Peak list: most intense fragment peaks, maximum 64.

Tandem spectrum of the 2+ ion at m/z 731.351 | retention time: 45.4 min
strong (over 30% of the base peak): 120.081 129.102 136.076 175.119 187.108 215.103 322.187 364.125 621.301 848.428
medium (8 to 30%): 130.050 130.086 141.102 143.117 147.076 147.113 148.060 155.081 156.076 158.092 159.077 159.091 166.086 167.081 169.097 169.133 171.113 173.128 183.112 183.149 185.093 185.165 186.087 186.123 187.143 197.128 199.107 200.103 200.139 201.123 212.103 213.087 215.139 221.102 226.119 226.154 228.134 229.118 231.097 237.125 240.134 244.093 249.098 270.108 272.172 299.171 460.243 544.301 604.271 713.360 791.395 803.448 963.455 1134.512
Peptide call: DVIGNDGAVPSDFR
P(correct): 0.99
PTMs: none; Neutral mass: 1460.687 Da; Specificity: one end was not made by the enzyme
Labelled peaks: [(120.081, "F immonium"), (158.092, "y1-NH3"), (175.119, "y1"), (187.108, "a2"), (215.103, "b2"), (228.134, "int(GAV)"), (244.093, "int(DGA)"), (322.187, "y2"), (604.271, "y5-NH3"), (621.301, "y5"), (791.395, "y7"), (848.428, "y8"), (963.455, "y9"), (1134.512, "y11")]

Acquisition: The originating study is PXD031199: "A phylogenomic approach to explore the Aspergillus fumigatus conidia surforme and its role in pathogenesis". Trypsin shaving of the conidial surface of four Aspergillus species (A. fumigatus, A. fischeri, A. oerlinghausenensis, A. lentulus) in resting and swollen (4 h germinated) conidia. The aim is to find surface proteins unique to A. fumigatus. Three biological replicates per species. Sample details: material: conidial surface peptides (trypsin shaving); medium: potato dextrose agar. Digest: trypsin. The instrument was Q Exactive HF.